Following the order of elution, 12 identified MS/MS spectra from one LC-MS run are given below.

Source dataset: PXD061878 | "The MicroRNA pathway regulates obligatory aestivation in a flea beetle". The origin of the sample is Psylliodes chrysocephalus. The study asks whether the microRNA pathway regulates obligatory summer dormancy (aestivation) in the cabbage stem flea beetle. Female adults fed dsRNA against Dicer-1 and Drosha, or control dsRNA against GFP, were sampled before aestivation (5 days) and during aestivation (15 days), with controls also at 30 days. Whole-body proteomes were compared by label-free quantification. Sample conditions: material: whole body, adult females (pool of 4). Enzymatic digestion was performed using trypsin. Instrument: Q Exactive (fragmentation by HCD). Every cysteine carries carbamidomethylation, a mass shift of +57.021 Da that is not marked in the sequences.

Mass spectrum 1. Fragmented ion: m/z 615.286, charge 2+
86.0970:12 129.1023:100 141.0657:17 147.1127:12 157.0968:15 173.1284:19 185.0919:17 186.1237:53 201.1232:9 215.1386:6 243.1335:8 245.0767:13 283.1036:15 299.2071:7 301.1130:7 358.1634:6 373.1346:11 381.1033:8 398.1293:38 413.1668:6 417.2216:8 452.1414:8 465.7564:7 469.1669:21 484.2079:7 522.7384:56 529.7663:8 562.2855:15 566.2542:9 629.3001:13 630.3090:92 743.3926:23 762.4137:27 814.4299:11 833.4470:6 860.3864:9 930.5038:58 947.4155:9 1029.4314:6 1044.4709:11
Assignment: EGNDALPEDAAK, 90%
Mods: none | Formula: C50H80N14O22 | Explained intensity: 44% | Bond coverage: 5 of 11 | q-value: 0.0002 | Precursor neutral mass: 1228.557 Da
Matched peaks:
86.0970 12 Imm-L/I
129.1023 100 y1-18
141.0657 17 ?
147.1127 12 y1
157.0968 15 ?
173.1284 19 ?
185.0919 17 ?
186.1237 53 ?
201.1232 9 y2-17
215.1386 6 ?
243.1335 8 ?
245.0767 13 ?
283.1036 15 b3-18
299.2071 7 ?
301.1130 7 b3
358.1634 6 ?
373.1346 11 ?
381.1033 8 ?
398.1293 38 b4-18
413.1668 6 internal PEDA
417.2216 8 ?
452.1414 8 ?
465.7564 7 ?
469.1669 21 b5-18
484.2079 7 ?
522.7384 56 ?
529.7663 8 ?
562.2855 15 ?
566.2542 9 ?
629.3001 13 ?
630.3090 92 y6
743.3926 23 y7
762.4137 27 ?
814.4299 11 y8
833.4470 6 ?
860.3864 9 ?
930.5038 58 ?
947.4155 9 ?
1029.4314 6 ?
1044.4709 11 ?
Likely co-fragmented peptide: LGKPAPYNQIK (2+), giving b3 299.2071, y6 762.4137, y7 833.4470, y8 930.5038

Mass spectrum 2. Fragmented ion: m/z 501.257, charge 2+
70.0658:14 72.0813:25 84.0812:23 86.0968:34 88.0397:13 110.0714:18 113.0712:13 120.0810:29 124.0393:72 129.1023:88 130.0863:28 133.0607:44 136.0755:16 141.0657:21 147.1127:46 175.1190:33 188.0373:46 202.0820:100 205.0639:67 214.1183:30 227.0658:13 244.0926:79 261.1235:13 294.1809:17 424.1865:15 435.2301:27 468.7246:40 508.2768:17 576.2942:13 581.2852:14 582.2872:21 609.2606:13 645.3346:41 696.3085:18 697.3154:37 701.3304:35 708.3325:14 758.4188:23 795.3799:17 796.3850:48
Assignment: DQIHDVFK, 99%
Mods: none | Formula: C45H68N12O14 | Explained intensity: 43% | Bond coverage: 6 of 7 | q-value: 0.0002 | Precursor neutral mass: 1000.499 Da
Matched peaks:
70.0658 14 ?
72.0813 25 Imm-V
84.0812 23 Imm-K-17
86.0968 34 Imm-L/I
88.0397 13 a1
110.0714 18 Imm-H
113.0712 13 ?
120.0810 29 Imm-F
124.0393 72 ?
129.1023 88 y1-18
130.0863 28 y1-17
133.0607 44 ?
136.0755 16 ?
141.0657 21 ?
147.1127 46 y1
175.1190 33 ?
188.0373 46 ?
202.0820 100 ?
205.0639 67 ?
214.1183 30 ?
227.0658 13 b2-17
244.0926 79 b2
261.1235 13 ?
294.1809 17 y2
424.1865 15 ?
435.2301 27 y7-17^2+
468.7246 40 ?
508.2768 17 y4
576.2942 13 ?
581.2852 14 ?
582.2872 21 ?
609.2606 13 b5
645.3346 41 y5
696.3085 18 ?
697.3154 37 ?
701.3304 35 ?
708.3325 14 b6
758.4188 23 y6
795.3799 17 ?
796.3850 48 ?

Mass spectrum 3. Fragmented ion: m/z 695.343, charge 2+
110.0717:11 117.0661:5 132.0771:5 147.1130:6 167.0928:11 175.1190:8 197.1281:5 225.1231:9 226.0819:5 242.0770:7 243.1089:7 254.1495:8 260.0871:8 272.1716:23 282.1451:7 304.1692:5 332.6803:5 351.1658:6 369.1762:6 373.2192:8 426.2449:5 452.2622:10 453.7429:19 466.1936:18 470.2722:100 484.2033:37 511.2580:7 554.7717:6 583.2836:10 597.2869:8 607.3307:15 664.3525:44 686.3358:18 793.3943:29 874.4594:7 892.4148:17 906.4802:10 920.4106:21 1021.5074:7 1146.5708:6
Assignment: [Gln->pyro-Glu]-QLGSDLEGHPTPR, 99%
Mods: cyclisation to pyroglutamate on the N-terminus | Formula: C59H92N18O21 | Explained intensity: 89% | Bond coverage: 11 of 12 | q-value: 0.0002 | Precursor neutral mass: 1388.671 Da
Matched peaks:
110.0717 11 Imm-H
117.0661 5 ?
132.0771 5 ?
147.1130 6 ?
167.0928 11 ?
175.1190 8 y1
197.1281 5 a2
225.1231 9 b2
226.0819 5 ?
242.0770 7 internal GSD-18
243.1089 7 ?
254.1495 8 a3
260.0871 8 internal GSD
272.1716 23 y2
282.1451 7 b3
304.1692 5 ?
332.6803 5 y6^2+
351.1658 6 b4-18
369.1762 6 b4
373.2192 8 y3
426.2449 5 ?
452.2622 10 y4-18
453.7429 19 y8^2+
466.1936 18 b5-18
470.2722 100 y4
484.2033 37 b5
511.2580 7 y9^2+
554.7717 6 y10^2+
583.2836 10 y11^2+
597.2869 8 b6
607.3307 15 y5
664.3525 44 y6
686.3358 18 precursor-18^2+
793.3943 29 y7
874.4594 7 ?
892.4148 17 a9
906.4802 10 y8
920.4106 21 b9
1021.5074 7 y9
1146.5708 6 ?

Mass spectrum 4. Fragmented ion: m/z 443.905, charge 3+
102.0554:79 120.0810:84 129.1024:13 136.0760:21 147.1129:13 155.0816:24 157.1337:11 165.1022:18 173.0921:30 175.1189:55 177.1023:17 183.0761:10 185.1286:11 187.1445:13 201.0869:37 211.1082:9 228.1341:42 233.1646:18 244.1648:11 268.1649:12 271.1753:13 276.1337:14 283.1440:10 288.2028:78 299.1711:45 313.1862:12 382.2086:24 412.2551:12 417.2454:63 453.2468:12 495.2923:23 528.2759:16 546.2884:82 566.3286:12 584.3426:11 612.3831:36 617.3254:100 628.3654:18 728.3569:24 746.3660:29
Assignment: VQALTAEAEEIR, 99%
Mods: none | Formula: C56H96N16O21 | Explained intensity: 71% | Bond coverage: 9 of 11 | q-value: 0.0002 | Precursor neutral mass: 1328.693 Da
Matched peaks:
102.0554 79 Imm-E
120.0810 84 ?
129.1024 13 ?
136.0760 21 ?
147.1129 13 ?
155.0816 24 internal TA-18
157.1337 11 internal AL-28
165.1022 18 ?
173.0921 30 internal TA
175.1189 55 y1
177.1023 17 ?
183.0761 10 internal AE-18
185.1286 11 internal AL
187.1445 13 ?
201.0869 37 internal AE
211.1082 9 b2-17
228.1341 42 b2
233.1646 18 ?
244.1648 11 ?
268.1649 12 ?
271.1753 13 a3
276.1337 14 ?
283.1440 10 ?
288.2028 78 y2
299.1711 45 b3
313.1862 12 internal QAL
382.2086 24 ?
412.2551 12 b4
417.2454 63 y3
453.2468 12 ?
495.2923 23 b5-18
528.2759 16 y4-18
546.2884 82 y4
566.3286 12 b6-18
584.3426 11 b6
612.3831 36 ?
617.3254 100 y5
628.3654 18 ?
728.3569 24 y6-18
746.3660 29 y6

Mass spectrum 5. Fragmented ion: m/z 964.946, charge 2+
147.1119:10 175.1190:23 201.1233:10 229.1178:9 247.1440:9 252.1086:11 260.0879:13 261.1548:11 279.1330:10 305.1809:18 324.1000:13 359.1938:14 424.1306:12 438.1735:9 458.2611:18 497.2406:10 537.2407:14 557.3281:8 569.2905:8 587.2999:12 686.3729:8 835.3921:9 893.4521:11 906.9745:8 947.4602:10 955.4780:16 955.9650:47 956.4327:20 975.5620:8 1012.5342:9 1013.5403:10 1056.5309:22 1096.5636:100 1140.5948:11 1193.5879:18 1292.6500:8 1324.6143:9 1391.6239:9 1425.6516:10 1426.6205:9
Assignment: SGDMLTMHYTGTLTDGTK, 90%
Mods: none | Formula: C80H129N21O30S2 | Explained intensity: 24% | Bond coverage: 8 of 17 | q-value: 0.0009 | Precursor neutral mass: 1927.877 Da
Matched peaks:
147.1119 10 y1
175.1190 23 ?
201.1233 10 ?
229.1178 9 ?
247.1440 9 ?
252.1086 11 ?
260.0879 13 b3
261.1548 11 ?
279.1330 10 ?
305.1809 18 y3
324.1000 13 ?
359.1938 14 ?
424.1306 12 ?
438.1735 9 ?
458.2611 18 ?
497.2406 10 ?
537.2407 14 ?
557.3281 8 ?
569.2905 8 ?
587.2999 12 ?
686.3729 8 ?
835.3921 9 y15^2+
893.4521 11 y9
906.9745 8 ?
947.4602 10 ?
955.4780 16 ?
955.9650 47 ?
956.4327 20 precursor-17^2+
975.5620 8 ?
1012.5342 9 ?
1013.5403 10 ?
1056.5309 22 y10
1096.5636 100 ?
1140.5948 11 ?
1193.5879 18 y11
1292.6500 8 ?
1324.6143 9 y12
1391.6239 9 ?
1425.6516 10 y13
1426.6205 9 ?

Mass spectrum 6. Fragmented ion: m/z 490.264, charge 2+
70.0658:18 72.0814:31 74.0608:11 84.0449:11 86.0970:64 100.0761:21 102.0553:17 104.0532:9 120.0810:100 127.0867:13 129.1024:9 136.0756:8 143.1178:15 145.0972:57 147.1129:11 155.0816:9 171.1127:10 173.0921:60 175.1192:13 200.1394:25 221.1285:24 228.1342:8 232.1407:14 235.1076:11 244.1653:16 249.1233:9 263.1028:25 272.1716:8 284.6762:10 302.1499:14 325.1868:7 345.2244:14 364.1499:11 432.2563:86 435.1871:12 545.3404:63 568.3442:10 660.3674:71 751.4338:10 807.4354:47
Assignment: ATFDISIGR, 99%
Mods: none | Formula: C43H70N12O14 | Explained intensity: 76% | Bond coverage: 7 of 8 | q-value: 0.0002 | Precursor neutral mass: 978.513 Da
Matched peaks:
70.0658 18 ?
72.0814 31 ?
74.0608 11 Imm-T
84.0449 11 ?
86.0970 64 Imm-L/I
100.0761 21 ?
102.0553 17 ?
104.0532 9 ?
120.0810 100 Imm-F
127.0867 13 ?
129.1024 9 ?
136.0756 8 ?
143.1178 15 internal IG-28
145.0972 57 a2
147.1129 11 ?
155.0816 9 b2-18
171.1127 10 internal IG
173.0921 60 b2
175.1192 13 y1
200.1394 25 ?
221.1285 24 internal TF-28
228.1342 8 ?
232.1407 14 y2
235.1076 11 internal FD-28
244.1653 16 ?
249.1233 9 internal TF
263.1028 25 internal FD
272.1716 8 ?
284.6762 10 ?
302.1499 14 b3-18
325.1868 7 ?
345.2244 14 y3
364.1499 11 internal TFD
432.2563 86 y4
435.1871 12 b4
545.3404 63 y5
568.3442 10 ?
660.3674 71 y6
751.4338 10 ?
807.4354 47 y7

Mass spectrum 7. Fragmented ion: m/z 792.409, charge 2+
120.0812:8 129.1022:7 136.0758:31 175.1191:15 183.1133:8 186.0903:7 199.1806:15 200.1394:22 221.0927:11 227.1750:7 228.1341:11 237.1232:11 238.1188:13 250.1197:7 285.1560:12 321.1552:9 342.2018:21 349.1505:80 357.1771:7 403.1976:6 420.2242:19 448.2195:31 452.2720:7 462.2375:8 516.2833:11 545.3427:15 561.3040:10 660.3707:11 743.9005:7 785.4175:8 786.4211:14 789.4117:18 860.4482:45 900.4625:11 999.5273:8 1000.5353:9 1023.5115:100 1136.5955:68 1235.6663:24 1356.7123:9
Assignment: YGQVIYAEDITGVR, 99%
Mods: none | Formula: C71H110N18O23 | Explained intensity: 72% | Bond coverage: 9 of 13 | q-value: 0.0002 | Precursor neutral mass: 1582.803 Da
Matched peaks:
120.0812 8 ?
129.1022 7 ?
136.0758 31 Imm-Y
175.1191 15 y1
183.1133 8 ?
186.0903 7 ?
199.1806 15 ?
200.1394 22 internal QV-28
221.0927 11 b2
227.1750 7 ?
228.1341 11 internal QV
237.1232 11 ?
238.1188 13 ?
250.1197 7 ?
285.1560 12 internal GQV
321.1552 9 a3
342.2018 21 ?
349.1505 80 b3
357.1771 7 ?
403.1976 6 ?
420.2242 19 a4
448.2195 31 b4
452.2720 7 ?
462.2375 8 ?
516.2833 11 ?
545.3427 15 y5
561.3040 10 b5
660.3707 11 y6
743.9005 7 ?
785.4175 8 ?
786.4211 14 ?
789.4117 18 y7
860.4482 45 y8
900.4625 11 ?
999.5273 8 ?
1000.5353 9 ?
1023.5115 100 y9
1136.5955 68 y10
1235.6663 24 y11
1356.7123 9 ?

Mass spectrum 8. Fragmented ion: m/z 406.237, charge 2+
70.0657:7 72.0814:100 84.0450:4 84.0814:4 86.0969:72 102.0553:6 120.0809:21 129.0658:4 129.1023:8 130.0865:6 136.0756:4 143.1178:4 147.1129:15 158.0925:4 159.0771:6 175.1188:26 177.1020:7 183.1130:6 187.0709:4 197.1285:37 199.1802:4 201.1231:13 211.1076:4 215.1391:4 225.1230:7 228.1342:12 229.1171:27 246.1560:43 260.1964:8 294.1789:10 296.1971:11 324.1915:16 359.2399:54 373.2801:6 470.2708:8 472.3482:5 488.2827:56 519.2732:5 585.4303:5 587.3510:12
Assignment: [Gln->pyro-Glu]-QIVEIAR, 99%
Mods: cyclisation to pyroglutamate on the N-terminus | Formula: C36H62N10O11 | Explained intensity: 78% | Bond coverage: 5 of 6 | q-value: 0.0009 | Precursor neutral mass: 810.459 Da
Matched peaks:
70.0657 7 ?
72.0814 100 Imm-V
84.0450 4 a1
84.0814 4 ?
86.0969 72 Imm-L/I
102.0553 6 Imm-E
120.0809 21 ?
129.0658 4 ?
129.1023 8 ?
130.0865 6 ?
136.0756 4 ?
143.1178 4 ?
147.1129 15 ?
158.0925 4 y1-17
159.0771 6 ?
175.1188 26 y1
177.1020 7 ?
183.1130 6 ?
187.0709 4 ?
197.1285 37 a2
199.1802 4 ?
201.1231 13 internal VE-28
211.1076 4 internal VE-18
215.1391 4 ?
225.1230 7 b2
228.1342 12 ?
229.1171 27 internal VE
246.1560 43 y2
260.1964 8 ?
294.1789 10 y5^2+
296.1971 11 a3
324.1915 16 b3
359.2399 54 y3
373.2801 6 ?
470.2708 8 y4-18
472.3482 5 ?
488.2827 56 y4
519.2732 5 ?
585.4303 5 ?
587.3510 12 y5

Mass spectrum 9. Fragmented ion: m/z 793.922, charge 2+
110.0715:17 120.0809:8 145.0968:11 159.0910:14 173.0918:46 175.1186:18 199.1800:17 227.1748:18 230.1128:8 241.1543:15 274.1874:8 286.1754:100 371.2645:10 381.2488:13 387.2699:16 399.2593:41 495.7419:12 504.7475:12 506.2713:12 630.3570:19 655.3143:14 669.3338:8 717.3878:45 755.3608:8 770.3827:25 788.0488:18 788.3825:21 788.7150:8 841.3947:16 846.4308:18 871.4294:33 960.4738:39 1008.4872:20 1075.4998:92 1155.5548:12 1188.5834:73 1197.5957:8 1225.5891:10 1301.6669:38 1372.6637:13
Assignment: TAILLDNESGADIVR, 99%
Mods: none | Formula: C67H115N19O25 | Explained intensity: 67% | Bond coverage: 11 of 14 | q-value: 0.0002 | Precursor neutral mass: 1585.829 Da
Matched peaks:
110.0715 17 ?
120.0809 8 ?
145.0968 11 a2
159.0910 14 ?
173.0918 46 b2
175.1186 18 y1
199.1800 17 internal IL-28
227.1748 18 internal IL
230.1128 8 ?
241.1543 15 ?
274.1874 8 y2
286.1754 100 b3
371.2645 10 a4
381.2488 13 b4-18
387.2699 16 y3
399.2593 41 b4
495.7419 12 ?
504.7475 12 ?
506.2713 12 ?
630.3570 19 y6
655.3143 14 ?
669.3338 8 ?
717.3878 45 y7
755.3608 8 ?
770.3827 25 ?
788.0488 18 ?
788.3825 21 ?
788.7150 8 ?
841.3947 16 ?
846.4308 18 y8
871.4294 33 ?
960.4738 39 y9
1008.4872 20 ?
1075.4998 92 y10
1155.5548 12 ?
1188.5834 73 y11
1197.5957 8 ?
1225.5891 10 ?
1301.6669 38 y12
1372.6637 13 ?

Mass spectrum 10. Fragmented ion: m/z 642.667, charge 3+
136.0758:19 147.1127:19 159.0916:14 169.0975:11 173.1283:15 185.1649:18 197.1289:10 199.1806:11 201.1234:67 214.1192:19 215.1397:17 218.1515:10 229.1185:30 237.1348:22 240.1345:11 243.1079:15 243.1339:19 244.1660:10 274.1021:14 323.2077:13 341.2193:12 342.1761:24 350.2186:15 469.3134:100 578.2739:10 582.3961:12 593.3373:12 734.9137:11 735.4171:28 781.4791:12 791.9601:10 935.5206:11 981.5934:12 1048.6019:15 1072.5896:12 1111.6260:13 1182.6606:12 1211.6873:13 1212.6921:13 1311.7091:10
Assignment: VESGELEADWDLLPPKK, 90%
Mods: none | Formula: C87H136N20O29 | Explained intensity: 42% | Bond coverage: 7 of 16 | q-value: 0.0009 | Precursor neutral mass: 1924.979 Da
Matched peaks:
136.0758 19 ?
147.1127 19 y1
159.0916 14 Imm-W
169.0975 11 ?
173.1283 15 ?
185.1649 18 ?
197.1289 10 ?
199.1806 11 ?
201.1234 67 a2
214.1192 19 ?
215.1397 17 ?
218.1515 10 ?
229.1185 30 b2
237.1348 22 ?
240.1345 11 ?
243.1079 15 ?
243.1339 19 ?
244.1660 10 ?
274.1021 14 internal ESG
323.2077 13 internal PPK
341.2193 12 ?
342.1761 24 ?
350.2186 15 ?
469.3134 100 y4
578.2739 10 ?
582.3961 12 y5
593.3373 12 ?
734.9137 11 ?
735.4171 28 ?
781.4791 12 ?
791.9601 10 ?
935.5206 11 ?
981.5934 12 ?
1048.6019 15 ?
1072.5896 12 ?
1111.6260 13 y9
1182.6606 12 y10
1211.6873 13 ?
1212.6921 13 ?
1311.7091 10 y11

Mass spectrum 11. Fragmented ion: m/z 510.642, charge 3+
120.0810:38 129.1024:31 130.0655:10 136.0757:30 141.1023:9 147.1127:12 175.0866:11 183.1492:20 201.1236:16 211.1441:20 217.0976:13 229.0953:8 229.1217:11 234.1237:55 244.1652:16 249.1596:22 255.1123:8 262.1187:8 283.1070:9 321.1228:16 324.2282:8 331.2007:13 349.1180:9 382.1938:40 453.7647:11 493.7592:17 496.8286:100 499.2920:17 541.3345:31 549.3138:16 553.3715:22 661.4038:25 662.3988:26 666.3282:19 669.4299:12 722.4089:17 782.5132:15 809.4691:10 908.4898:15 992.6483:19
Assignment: NFYLPLLKPLSPK, 99%
Mods: none | Formula: C76H120N16O17 | Explained intensity: 58% | Bond coverage: 9 of 12 | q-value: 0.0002 | Precursor neutral mass: 1528.904 Da
Matched peaks:
120.0810 38 Imm-F
129.1024 31 y1-18
130.0655 10 ?
136.0757 30 Imm-Y
141.1023 9 ?
147.1127 12 y1
175.0866 11 ?
183.1492 20 internal LP-28
201.1236 16 internal LS
211.1441 20 internal LP
217.0976 13 ?
229.0953 8 ?
229.1217 11 ?
234.1237 55 a2
244.1652 16 y2
249.1596 22 ?
255.1123 8 ?
262.1187 8 b2
283.1070 9 ?
321.1228 16 ?
324.2282 8 internal LPL
331.2007 13 y3
349.1180 9 ?
382.1938 40 ?
453.7647 11 ?
493.7592 17 ?
496.8286 100 y9^2+
499.2920 17 ?
541.3345 31 y5
549.3138 16 ?
553.3715 22 y10^2+
661.4038 25 ?
662.3988 26 ?
666.3282 19 ?
669.4299 12 y6
722.4089 17 ?
782.5132 15 y7
809.4691 10 ?
908.4898 15 ?
992.6483 19 y9

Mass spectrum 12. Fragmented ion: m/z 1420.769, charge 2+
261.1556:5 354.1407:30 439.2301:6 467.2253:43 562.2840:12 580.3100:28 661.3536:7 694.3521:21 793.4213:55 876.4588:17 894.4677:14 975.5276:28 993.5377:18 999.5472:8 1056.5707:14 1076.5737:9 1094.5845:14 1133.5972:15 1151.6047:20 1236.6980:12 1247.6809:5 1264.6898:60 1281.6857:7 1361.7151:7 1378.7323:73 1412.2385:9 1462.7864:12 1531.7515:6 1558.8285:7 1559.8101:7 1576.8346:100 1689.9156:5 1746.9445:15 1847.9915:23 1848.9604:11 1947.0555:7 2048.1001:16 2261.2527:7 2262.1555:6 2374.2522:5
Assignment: DTHIINVTVTGIPTPPQGPLQVSDVNK, 90%
Mods: none | Formula: C125H206N34O41 | Explained intensity: 95% | Bond coverage: 17 of 26 | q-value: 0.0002 | Precursor neutral mass: 2839.523 Da
Matched peaks:
261.1556 5 y2
354.1407 30 b3
439.2301 6 a4
467.2253 43 b4
562.2840 12 y5
580.3100 28 b5
661.3536 7 y6
694.3521 21 b6
793.4213 55 b7
876.4588 17 b8-18
894.4677 14 b8
975.5276 28 b9-18
993.5377 18 b9
999.5472 8 y9
1056.5707 14 y10
1076.5737 9 b10-18
1094.5845 14 b10
1133.5972 15 b11-18
1151.6047 20 b11
1236.6980 12 a12
1247.6809 5 ?
1264.6898 60 b12
1281.6857 7 y12
1361.7151 7 y13-17
1378.7323 73 y13
1412.2385 9 precursor-17^2+
1462.7864 12 b14
1531.7515 6 ?
1558.8285 7 y15-18
1559.8101 7 y15-17
1576.8346 100 y15
1689.9156 5 y16
1746.9445 15 y17
1847.9915 23 y18
1848.9604 11 ?
1947.0555 7 y19
2048.1001 16 y20
2261.2527 7 ?
2262.1555 6 ?
2374.2522 5 ?